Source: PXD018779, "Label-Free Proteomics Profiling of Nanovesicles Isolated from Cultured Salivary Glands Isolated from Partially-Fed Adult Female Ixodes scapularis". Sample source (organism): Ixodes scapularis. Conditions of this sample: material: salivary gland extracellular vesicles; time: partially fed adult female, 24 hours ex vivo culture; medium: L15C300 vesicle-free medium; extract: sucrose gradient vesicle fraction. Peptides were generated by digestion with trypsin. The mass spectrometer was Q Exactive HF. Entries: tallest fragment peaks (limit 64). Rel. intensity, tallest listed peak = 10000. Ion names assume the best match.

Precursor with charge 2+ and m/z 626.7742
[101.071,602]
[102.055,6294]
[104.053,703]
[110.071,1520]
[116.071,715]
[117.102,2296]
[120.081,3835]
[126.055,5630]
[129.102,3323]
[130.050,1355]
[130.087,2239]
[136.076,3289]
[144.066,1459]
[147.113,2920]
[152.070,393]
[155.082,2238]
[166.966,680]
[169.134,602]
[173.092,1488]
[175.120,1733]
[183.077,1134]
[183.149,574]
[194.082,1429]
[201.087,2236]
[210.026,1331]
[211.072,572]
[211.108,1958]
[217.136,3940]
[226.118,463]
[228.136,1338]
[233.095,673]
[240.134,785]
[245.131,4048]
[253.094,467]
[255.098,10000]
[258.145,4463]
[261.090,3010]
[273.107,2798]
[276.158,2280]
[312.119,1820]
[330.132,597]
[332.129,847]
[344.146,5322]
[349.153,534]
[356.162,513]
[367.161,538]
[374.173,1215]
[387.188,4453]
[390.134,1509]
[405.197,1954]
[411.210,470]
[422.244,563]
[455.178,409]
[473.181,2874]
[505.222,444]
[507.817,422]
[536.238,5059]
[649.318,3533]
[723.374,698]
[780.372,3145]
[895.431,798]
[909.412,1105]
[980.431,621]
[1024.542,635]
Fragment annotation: 147.113 -> y1 +K, 276.158 -> y2 +E, 405.197 -> y3 +E, 536.238 -> y4 +M, 649.318 -> y5 +L, 780.372 -> y6 +M, 909.412 -> y7 +E, 980.431 -> y8 +A, 144.066 -> b1 +[Acetyl]-T, 273.107 -> b2 +E, 344.146 -> b3 +A, 473.181 -> b4 +E, 129.102 -> y1-H2O, 130.087 -> y1-NH3, 258.145 -> y2-H2O, 387.188 -> y3-H2O, 255.098 -> b2-H2O, 455.178 -> b4-H2O, 116.071 -> a1, 173.092 -> internal-EA-CO, 183.077 -> internal-EA-H2O, 201.087 -> internal-EA, 217.136 -> internal-ML-CO, 233.095 -> internal-EM-CO, 245.131 -> internal-ML, 261.090 -> internal-EM, 312.119 -> internal-EAE-H2O, 330.132 -> internal-EAE, 332.129 -> internal-AEM, 356.162 -> internal-EML-H2O, 374.173 -> internal-EML, 390.134 -> internal-MEE, 102.055 -> E immonium, 104.053 -> M immonium
Best hit: [Acetyl]-TEAEMLMEEK
Estimated probability: 99%
Elemental formula: C51H85N11O21S2
Monoisotopic mass: 1251.5363 Da
Precursor mass error: -1.9 ppm
Matched intensity: 70%
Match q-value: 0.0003
Measured neutral mass: 1251.534 Da
Order not shown by the fragments: none